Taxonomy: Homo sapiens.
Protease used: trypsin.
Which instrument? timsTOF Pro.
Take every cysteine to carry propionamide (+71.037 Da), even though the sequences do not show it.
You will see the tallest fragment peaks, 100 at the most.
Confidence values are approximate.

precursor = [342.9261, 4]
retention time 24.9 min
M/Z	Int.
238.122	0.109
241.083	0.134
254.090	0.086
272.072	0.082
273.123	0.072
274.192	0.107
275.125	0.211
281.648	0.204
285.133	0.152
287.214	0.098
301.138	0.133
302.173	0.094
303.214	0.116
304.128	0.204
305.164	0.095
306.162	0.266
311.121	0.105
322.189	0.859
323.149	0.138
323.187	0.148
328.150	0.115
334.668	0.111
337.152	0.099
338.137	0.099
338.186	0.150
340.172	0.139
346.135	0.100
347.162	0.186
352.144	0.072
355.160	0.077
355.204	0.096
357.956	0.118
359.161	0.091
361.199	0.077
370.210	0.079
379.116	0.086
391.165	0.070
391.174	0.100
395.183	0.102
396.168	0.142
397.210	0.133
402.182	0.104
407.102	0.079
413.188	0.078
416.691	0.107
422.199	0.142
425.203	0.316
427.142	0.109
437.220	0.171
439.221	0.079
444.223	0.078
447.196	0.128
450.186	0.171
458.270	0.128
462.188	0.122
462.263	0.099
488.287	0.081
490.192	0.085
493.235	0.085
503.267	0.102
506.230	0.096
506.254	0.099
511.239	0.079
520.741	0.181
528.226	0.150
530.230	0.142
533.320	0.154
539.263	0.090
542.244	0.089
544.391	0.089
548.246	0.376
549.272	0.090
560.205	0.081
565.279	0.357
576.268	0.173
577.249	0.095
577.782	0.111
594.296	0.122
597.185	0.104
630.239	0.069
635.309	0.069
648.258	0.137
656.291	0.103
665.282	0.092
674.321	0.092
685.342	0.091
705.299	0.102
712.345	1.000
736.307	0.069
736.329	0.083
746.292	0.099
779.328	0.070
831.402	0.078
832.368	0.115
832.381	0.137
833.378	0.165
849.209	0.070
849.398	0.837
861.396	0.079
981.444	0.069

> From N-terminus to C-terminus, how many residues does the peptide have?
It contains 11 residues.

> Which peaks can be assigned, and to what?
322.189 y(2)+, 437.220 y(3)+, 565.279 y(4)+, 712.345 y(5)+, 849.398 y(6)+, 425.203 y(6)++, 577.782 y(9)++, 305.164 y(2)-NH3+, 548.246 y(4)-NH3+, 831.402 y(6)-H2O+, 832.368 y(6)-NH3+, 416.691 y(6)-NH3++, 520.741 y(8)-NH3++, 391.165 int FQD, 493.235 int AHHF, 528.226 int HFQD

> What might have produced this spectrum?
  LTPAHHFQDFR (0.99)

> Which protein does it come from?
Phosphatidylinositol 4-phosphate 5-kinase type-1 gamma (PIP5K1C, O60331), residues 122 to 132.

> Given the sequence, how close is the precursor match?
Calculation gives m/z 342.9256, hence an error of +1.3 ppm.

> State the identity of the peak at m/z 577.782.
m/z 577.782 represents y(9)++, namely the last 9 residues (PAHHFQDFR), charge 2+.

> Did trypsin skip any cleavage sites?
It has none.